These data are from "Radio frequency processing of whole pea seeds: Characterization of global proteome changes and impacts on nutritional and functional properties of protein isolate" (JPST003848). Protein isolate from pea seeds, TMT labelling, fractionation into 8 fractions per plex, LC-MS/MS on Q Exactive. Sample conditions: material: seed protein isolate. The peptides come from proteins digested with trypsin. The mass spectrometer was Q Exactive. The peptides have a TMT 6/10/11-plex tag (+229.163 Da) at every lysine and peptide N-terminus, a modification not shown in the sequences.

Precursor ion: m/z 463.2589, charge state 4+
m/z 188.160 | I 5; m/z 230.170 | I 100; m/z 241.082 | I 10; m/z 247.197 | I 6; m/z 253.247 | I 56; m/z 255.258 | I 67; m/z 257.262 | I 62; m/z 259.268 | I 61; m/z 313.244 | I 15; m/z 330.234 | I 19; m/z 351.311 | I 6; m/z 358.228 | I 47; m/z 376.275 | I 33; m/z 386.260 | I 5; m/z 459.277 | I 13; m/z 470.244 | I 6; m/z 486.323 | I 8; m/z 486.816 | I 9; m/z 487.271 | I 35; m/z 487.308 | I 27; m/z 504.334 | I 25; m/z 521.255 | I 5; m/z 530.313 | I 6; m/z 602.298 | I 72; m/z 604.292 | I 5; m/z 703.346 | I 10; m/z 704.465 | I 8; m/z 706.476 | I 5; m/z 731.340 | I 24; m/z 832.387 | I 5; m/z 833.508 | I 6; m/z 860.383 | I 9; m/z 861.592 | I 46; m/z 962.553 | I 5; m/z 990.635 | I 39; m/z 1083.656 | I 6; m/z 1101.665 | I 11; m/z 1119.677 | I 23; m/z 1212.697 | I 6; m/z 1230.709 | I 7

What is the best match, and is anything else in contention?
QEDEEEKQK [high, 99%]

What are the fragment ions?
230.17: whole tag
330.23: a1
358.23: b1
376.28: y1
459.28: a2
470.24: b2-NH3
486.32: y2-H2O
486.82: y4-H2O^2
487.27: b2
487.31: y2-NH3
504.33: y2
602.30: b3
703.35: a4
731.34: b4
832.39: a5
860.38: b5
861.59: y3
990.64: y4
1101.67: y5-H2O
1119.68: y5
1230.71: y6-H2O